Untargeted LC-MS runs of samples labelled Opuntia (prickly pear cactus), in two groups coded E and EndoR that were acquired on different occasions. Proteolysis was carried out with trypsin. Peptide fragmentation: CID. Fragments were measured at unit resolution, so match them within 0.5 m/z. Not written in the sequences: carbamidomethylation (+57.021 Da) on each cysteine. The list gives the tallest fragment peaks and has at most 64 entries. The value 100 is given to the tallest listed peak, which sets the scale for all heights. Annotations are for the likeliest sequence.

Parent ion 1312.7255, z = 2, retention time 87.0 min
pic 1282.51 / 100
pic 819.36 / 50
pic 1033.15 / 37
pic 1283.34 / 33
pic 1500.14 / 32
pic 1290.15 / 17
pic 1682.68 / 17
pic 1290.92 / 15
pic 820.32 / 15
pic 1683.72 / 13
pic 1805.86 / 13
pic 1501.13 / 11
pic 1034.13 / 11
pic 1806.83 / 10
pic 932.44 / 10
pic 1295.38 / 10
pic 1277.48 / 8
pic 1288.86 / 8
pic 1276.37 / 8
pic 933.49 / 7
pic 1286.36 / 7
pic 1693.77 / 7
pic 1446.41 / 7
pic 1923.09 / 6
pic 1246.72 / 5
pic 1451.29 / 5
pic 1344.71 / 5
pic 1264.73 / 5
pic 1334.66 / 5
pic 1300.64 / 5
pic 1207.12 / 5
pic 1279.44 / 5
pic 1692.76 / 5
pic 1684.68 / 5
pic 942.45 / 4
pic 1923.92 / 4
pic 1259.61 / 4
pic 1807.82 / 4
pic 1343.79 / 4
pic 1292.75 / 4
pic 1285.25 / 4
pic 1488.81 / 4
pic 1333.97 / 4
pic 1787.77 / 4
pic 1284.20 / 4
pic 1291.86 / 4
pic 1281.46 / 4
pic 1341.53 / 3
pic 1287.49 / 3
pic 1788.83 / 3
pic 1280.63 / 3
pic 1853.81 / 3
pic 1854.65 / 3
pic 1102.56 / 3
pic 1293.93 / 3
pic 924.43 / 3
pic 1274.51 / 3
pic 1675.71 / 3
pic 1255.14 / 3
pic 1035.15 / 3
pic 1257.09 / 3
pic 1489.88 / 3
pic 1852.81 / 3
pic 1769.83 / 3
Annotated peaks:
* 819.36 = y(8)
* 932.44 = y(9)
* 1102.56 = y(11)
* 1343.79 = y(13)
* 1682.68 = y(16)
* 1852.81 = y(18)
* 942.45 = b(10)
* 1281.46 = b(13)
* 1692.76 = b(17)
* 1805.86 = b(18)
* 924.43 = b(10)-H2O
* 1264.73 = b(13)-NH3
* 1675.71 = b(17)-NH3
* 820.32 = y(8) 13C
* 933.49 = y(9) 13C
* 1683.72 = y(16) 13C
* 1806.83 = b(18) 13C
* 1853.81 = y(18) 13C
Ranking:
1) ISTASAQLGLPELQLGIIPGFGGTQR: 60%
2) anything else: 40%
Precursor neutral mass: 2623.436 Da